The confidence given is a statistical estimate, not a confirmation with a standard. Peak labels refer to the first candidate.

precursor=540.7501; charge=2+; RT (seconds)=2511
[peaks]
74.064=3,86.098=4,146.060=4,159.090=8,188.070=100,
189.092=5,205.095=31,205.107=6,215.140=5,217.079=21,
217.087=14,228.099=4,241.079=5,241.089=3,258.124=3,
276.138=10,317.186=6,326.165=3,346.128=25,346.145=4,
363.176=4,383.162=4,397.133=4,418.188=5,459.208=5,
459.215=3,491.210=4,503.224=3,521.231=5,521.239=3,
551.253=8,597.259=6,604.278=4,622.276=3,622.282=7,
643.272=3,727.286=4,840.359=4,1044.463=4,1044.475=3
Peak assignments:
86.10 → L/I immonium
159.09 → W immonium
205.10 → y1
217.08 → b2
258.12 → y2-H2O
276.14 → y2
346.13 → b3
459.21 → b4
503.22 → y5-H2O
521.24 → y5
604.28 → y6-H2O
622.28 → y6
Leading candidate: SEEITTGSAW 0.99
Modified residues: none
Theoretical neutral mass: 1079.4771 Da
Precursor error: +7.9 ppm
Cleavages seen: 6 of 9
Species: Homo sapiens
Measured neutral mass: 1079.486 Da
Stretches of unproven order: S1-E2, T6-S8

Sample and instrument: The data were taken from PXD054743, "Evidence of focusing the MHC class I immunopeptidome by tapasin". Sampled organism(s): Homo sapiens. Sample details: strain: LCL 721.220; material: B-lymphoblast cell line; genotype: HLA-B*44:05 with tapasin; extract: MHC class I immunoaffinity purified peptides, acid eluted; fraction: 4. Enzyme: none (no digestion step). The data come from TripleTOF 5600.